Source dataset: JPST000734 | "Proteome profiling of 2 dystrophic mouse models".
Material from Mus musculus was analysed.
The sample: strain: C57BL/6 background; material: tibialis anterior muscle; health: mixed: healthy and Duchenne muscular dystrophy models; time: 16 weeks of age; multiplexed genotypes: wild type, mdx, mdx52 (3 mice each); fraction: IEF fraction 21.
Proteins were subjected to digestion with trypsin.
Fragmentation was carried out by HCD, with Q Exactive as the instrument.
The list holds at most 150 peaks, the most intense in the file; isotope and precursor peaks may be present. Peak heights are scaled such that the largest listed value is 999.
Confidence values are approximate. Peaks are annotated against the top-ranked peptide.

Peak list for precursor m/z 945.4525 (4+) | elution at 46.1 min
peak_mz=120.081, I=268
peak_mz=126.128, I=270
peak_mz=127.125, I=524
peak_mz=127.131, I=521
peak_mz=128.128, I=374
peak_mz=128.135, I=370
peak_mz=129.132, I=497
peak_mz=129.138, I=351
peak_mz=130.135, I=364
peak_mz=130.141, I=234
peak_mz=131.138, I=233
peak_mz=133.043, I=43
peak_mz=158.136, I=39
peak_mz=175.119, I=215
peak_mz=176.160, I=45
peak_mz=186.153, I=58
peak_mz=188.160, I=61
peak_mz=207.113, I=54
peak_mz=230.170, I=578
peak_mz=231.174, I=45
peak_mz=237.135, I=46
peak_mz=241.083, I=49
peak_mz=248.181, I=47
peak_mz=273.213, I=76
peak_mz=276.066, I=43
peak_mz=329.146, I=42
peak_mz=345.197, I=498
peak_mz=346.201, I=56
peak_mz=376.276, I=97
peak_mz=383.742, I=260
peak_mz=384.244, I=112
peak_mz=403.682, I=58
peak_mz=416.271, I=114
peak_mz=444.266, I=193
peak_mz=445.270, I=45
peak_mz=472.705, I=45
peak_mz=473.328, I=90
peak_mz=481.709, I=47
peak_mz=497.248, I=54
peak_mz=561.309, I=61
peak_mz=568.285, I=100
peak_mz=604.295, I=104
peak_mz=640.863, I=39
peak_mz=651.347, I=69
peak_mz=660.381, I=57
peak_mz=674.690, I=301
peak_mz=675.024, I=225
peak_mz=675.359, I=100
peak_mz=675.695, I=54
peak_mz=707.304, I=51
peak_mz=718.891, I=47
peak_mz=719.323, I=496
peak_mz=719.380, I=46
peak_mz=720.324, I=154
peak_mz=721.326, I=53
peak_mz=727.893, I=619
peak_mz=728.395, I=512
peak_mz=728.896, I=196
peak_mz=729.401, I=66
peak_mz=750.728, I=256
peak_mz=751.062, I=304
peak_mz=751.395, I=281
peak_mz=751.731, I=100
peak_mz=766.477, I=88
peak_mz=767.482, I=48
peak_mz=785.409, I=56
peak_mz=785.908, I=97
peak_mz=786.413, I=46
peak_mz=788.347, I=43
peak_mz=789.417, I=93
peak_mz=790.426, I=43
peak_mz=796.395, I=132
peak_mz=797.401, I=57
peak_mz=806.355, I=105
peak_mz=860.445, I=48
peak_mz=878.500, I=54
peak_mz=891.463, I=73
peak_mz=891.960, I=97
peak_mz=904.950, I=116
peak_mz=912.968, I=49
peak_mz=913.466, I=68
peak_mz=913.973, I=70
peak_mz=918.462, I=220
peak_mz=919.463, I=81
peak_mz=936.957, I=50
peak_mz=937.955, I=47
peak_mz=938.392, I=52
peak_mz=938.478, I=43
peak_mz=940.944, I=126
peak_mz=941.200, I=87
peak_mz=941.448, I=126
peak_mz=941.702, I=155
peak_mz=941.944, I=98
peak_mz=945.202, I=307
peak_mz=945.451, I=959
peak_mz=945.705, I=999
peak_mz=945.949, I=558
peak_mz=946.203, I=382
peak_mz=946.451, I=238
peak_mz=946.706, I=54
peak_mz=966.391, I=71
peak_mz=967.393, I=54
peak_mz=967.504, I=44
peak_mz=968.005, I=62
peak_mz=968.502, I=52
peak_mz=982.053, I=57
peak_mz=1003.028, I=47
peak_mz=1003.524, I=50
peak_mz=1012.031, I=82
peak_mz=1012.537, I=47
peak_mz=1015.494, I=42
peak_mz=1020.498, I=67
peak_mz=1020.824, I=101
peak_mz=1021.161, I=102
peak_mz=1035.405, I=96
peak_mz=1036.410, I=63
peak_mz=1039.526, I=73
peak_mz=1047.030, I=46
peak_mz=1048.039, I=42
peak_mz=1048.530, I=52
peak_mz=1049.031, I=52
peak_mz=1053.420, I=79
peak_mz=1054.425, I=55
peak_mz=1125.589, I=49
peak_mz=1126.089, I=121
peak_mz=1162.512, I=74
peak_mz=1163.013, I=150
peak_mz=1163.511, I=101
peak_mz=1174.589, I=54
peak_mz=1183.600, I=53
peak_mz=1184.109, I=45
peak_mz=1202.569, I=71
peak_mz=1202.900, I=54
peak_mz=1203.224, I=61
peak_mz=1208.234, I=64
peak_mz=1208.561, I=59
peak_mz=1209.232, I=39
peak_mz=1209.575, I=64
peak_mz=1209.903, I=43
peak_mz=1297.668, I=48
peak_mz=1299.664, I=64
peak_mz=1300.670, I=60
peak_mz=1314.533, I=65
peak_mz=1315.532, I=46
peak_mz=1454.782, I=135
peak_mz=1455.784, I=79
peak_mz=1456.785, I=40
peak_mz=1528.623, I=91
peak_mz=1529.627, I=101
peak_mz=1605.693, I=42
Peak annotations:
- 175.119: y1 +R
- 766.477: y4 +SFK(+229.16)
- 383.742: y4^2
- 640.863: y9^2
- 1454.782: y11 +SS
- 727.893: y11^2
- 785.409: y12^2 +D
- 674.690: y16^3
- 1125.589: y18^2 +VE
- 750.728: y18^3
- 1020.498: y25^3
- 345.197: b1 +(+229.16)-D
- 444.266: b2 +V
- 604.295: b3 +C(+57.02)
- 719.323: b4 +D
- 806.355: b5 +S
- 966.391: b6 +C(+57.02)
- 1053.420: b7 +S
- 1314.533: b9 +FN
- 1528.623: b11 +VD
- 1162.512: b18^2
- 878.500: y5-NH3
- 718.891: y11-H2O^2
- 719.380: y11-NH3^2
- 967.504: y15-NH3^2
- 1003.028: y16-NH3^2
- 1174.589: y19-NH3^2
- 788.347: b5-H2O
- 1035.405: b7-H2O
- 416.271: a2
- 938.392: a6
- 940.944: precursor-NH3^4
- 945.202: precursor^4
- 276.066: int. C(+57.02)D
- 329.146: int. NVD
- 497.248: int. PRQD
- 120.081: Imm-F
- 133.043: Imm-C(cam)
- 230.170: cleaved tag
- 126.128: tag reporter
- 127.125: tag reporter
- 127.131: tag reporter
- 128.128: tag reporter
- 128.135: tag reporter
- 129.132: tag reporter
- 129.138: tag reporter
- 130.135: tag reporter
- 130.141: tag reporter
- 131.138: tag reporter
- 231.174: cleaved tag isotope
- 346.201: b1 isotope
- 384.244: y4^2 isotope
- 445.270: b2 isotope
- 675.024: y16^3 isotope
- 675.359: y16^3 2nd isotope
- 675.695: y16^3 3rd isotope
- 720.324: b4 isotope
- 721.326: b4 2nd isotope
- 728.395: y11^2 isotope
- 728.896: y11^2 2nd isotope
- 729.401: y11^2 3rd isotope
- 751.062: y18^3 isotope
- 751.395: y18^3 2nd isotope
- 751.731: y18^3 3rd isotope
- 767.482: y4 isotope
- 785.908: y12^2 isotope
- 786.413: y12^2 2nd isotope
- 941.200: precursor-NH3^4 isotope
- 941.448: precursor-NH3^4 2nd isotope
- 941.702: precursor-NH3^4 3rd isotope
- 945.451: precursor^4 isotope
- 945.705: precursor^4 2nd isotope
- 945.949: precursor^4 3rd isotope
- 967.393: b6 isotope
- 968.005: y15-NH3^2 isotope
- 968.502: y15-NH3^2 2nd isotope
- 1003.524: y16-NH3^2 isotope
- 1020.824: y25^3 isotope
- 1021.161: y25^3 2nd isotope
- 1036.410: b7-H2O isotope
- 1054.425: b7 isotope
- 1126.089: y18^2 isotope
- 1163.013: b18^2 isotope
- 1163.511: b18^2 2nd isotope
- 1315.532: b9 isotope
- 1455.784: y11 isotope
- 1456.785: y11 2nd isotope
- 1529.627: b11 isotope
Top candidate: (+229.16)-DVC(+57.02)DSC(+57.02)SFNVDVEAPRQDSSGQSLESFK(+229.16)R picked at isotope +1 (0.85)
Calculated monoisotopic mass: 3776.7776 Da | Explained intensity: 78% | From protein: Myosin-binding protein C, fast-type (Mybpc2, Q5XKE0) | Precursor neutral mass: 3777.781 Da (M+1 peak) | Order not fixed by the main ion series: F8-N9, V10-D11, V12-E13, A14-Q17, G21-E25, S26-K28